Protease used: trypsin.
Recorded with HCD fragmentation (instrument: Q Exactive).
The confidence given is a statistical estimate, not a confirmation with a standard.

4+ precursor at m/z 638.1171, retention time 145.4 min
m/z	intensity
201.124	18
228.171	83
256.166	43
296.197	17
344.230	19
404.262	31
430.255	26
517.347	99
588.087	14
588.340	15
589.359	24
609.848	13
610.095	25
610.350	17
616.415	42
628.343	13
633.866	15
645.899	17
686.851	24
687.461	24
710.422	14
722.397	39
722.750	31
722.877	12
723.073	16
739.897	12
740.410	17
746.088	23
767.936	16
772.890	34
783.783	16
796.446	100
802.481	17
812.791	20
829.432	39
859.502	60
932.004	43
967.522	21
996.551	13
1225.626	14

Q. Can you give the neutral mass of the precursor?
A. It is 2548.439 Da, since (m/z − 1.00728) × 4 gives that value.

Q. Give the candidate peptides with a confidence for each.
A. ISLAHSLTRVVIEDGVGDAVLTRK, probability 0.99

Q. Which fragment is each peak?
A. 404.26 = y3, 517.35 = y4, 616.42 = y5, 344.23 = y6++, 802.48 = y7, 859.50 = y8, 430.26 = y8++, 746.09 = y21+++, 783.78 = y22+++, 588.09 = y22++++, 812.79 = y23+++, 609.85 = y23++++, 201.12 = b2, 589.36 = b11++, 645.90 = b12++, 710.42 = b13++, 767.94 = b14++, 796.45 = b15++, 932.00 = b18++, 967.52 = b19++, 296.20 = b3-H2O, 633.87 = parent-NH3++++, 588.34 = y22++++ isotope, 610.10 = y23++++ isotope, 610.35 = y23++++ 2nd isotope